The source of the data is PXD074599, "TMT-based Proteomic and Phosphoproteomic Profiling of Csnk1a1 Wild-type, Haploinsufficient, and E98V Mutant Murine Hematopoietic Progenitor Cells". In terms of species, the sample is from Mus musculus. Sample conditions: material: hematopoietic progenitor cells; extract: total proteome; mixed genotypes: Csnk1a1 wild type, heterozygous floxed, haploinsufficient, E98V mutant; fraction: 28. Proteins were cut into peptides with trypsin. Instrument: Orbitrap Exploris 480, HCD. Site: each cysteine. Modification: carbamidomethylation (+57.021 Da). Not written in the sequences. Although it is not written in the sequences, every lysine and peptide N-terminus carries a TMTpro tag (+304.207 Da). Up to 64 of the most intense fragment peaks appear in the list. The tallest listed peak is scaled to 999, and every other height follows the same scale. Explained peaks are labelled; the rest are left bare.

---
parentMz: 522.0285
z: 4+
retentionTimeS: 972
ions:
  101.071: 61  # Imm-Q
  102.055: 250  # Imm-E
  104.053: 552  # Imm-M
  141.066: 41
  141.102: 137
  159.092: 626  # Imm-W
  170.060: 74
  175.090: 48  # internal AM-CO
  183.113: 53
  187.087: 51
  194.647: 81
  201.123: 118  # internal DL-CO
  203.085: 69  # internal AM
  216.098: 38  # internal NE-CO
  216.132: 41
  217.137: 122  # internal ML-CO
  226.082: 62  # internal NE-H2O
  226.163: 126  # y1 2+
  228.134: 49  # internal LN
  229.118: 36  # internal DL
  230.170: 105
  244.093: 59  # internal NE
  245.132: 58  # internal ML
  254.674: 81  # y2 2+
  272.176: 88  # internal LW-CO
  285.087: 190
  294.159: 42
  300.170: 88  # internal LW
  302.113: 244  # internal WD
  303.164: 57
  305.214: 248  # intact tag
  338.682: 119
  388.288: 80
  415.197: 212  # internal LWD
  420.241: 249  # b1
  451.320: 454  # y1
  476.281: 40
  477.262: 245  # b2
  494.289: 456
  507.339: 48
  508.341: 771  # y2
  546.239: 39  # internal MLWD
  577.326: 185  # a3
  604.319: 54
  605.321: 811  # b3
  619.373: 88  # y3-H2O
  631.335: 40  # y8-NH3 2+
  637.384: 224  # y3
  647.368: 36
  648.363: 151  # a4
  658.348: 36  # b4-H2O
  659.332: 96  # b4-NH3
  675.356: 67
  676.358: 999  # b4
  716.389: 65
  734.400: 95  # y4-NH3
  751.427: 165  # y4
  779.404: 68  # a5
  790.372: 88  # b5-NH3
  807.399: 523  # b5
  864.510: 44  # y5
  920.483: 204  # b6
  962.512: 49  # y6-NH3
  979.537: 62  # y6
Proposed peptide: DGQAMLWDLNEGK, very strong, 99%
Formula: C79[13C]14H147N19[15N]4O28S; Calculated monoisotopic mass: 2084.0858 Da; Precursor mass error: -0.4 ppm; Bonds covered: 12 of 12; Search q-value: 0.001; Precursor neutral mass: 2084.085 Da